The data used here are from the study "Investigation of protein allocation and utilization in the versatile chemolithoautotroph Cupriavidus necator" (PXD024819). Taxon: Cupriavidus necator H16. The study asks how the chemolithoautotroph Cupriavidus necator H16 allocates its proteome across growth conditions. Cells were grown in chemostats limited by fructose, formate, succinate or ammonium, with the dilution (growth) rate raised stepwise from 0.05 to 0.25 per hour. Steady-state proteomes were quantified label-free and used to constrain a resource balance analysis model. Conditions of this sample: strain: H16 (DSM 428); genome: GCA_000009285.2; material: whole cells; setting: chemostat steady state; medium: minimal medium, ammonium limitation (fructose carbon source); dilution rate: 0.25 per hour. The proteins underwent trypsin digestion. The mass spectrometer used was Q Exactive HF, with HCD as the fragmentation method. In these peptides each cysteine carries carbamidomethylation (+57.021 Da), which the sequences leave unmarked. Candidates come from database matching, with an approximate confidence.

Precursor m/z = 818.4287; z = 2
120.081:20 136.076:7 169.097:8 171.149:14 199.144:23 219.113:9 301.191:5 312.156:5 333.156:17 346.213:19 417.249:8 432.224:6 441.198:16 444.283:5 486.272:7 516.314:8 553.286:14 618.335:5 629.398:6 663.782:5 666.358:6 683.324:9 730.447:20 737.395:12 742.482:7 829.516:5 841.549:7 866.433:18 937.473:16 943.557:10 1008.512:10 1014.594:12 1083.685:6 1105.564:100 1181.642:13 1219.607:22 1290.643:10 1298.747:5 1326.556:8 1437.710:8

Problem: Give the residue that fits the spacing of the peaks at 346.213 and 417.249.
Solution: Observed difference: 71.036. Matching residue: alanine (A). Residue mass: 71.037.

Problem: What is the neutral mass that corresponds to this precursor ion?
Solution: 1634.843 Da, from (m/z − 1.00728) × 2.

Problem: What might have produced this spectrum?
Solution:
- VVFANPAAEATFGVSR | 0.99

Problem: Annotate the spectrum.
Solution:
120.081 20 imm. F
136.076 7 n/a
169.097 8 int. PA
171.149 14 a2
199.144 23 b2
219.113 9 int. FA
301.191 5 n/a
312.156 5 n/a
333.156 17 int. FAN
346.213 19 b3
417.249 8 b4
432.224 6 int. VFAN
441.198 16 n/a
444.283 5 n/a
486.272 7 n/a
516.314 8 n/a
553.286 14 y11++
618.335 5 n/a
629.398 6 n/a
663.782 5 n/a
666.358 6 y6
683.324 9 n/a
730.447 20 n/a
737.395 12 y7
742.482 7 n/a
829.516 5 n/a
841.549 7 n/a
866.433 18 y8
937.473 16 y9
943.557 10 n/a
1008.512 10 y10
1014.594 12 n/a
1083.685 6 n/a
1105.564 100 y11
1181.642 13 n/a
1219.607 22 y12
1290.643 10 y13
1298.747 5 n/a
1326.556 8 n/a
1437.710 8 y14

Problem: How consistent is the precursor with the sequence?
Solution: The mass error is +0.7 ppm, as the calculated m/z is 818.4281.